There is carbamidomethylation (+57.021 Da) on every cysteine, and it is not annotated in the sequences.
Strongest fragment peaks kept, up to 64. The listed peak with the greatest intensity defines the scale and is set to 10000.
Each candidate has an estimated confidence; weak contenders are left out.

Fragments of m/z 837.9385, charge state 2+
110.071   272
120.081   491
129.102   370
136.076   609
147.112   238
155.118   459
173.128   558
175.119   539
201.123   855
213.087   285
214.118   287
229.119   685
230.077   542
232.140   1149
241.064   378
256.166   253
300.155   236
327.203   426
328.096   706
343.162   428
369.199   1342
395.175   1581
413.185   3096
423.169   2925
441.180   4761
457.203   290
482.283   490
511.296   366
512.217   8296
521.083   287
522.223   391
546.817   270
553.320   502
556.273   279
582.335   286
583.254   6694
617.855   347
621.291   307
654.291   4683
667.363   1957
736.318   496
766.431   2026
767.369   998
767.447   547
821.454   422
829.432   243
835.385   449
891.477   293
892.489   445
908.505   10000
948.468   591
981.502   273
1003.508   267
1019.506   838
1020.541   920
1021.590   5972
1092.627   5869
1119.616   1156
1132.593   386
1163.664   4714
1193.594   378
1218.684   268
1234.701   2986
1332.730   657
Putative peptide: NDINVVQAFEVLASR, 0.90
Modified residues: none; Theoretical neutral mass: 1673.8737 Da; Intensity explained: 7%; Bond coverage: 8 of 14; From protein: Ras-related protein Rab-7b (Rab7b, Q8VEA8); Position in protein: 156-170; Protein's organism: Mus musculus; Observed mass: 1673.862 Da; Residues the ladder does not order: N1-D2, F9-S14
Peak annotations: {"imm F": 120.081, "y1": 175.119, "b2": 230.077, "b3": 343.162, "b4": 457.203, "b5": 556.273, "y7": 821.454, "p-NH3++": 829.432, "y8": 892.489, "y9": 1020.541, "y10": 1119.616, "y11": 1218.684, "y12": 1332.730}
Likely co-fragmented peptide: DLADELALVDVMEDK (2+, m/z 838.41): y1 147.112, b2 229.119, b3 300.155, y4 522.223, y5 621.291, y6 736.318, y7 835.385, y8 948.468, y9 1019.506, y10 1132.593

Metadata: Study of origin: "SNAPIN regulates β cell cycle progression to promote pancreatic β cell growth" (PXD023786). The sample was prepared from Mus musculus. The sample: strain: Min6; material: pancreatic beta cell line cells; treatment: anti-Flag pull-down; extract: Flag immunoprecipitation eluate. Protein cleavage by trypsin. The fragmentation method was HCD, and the measurements were made on Orbitrap Fusion Lumos.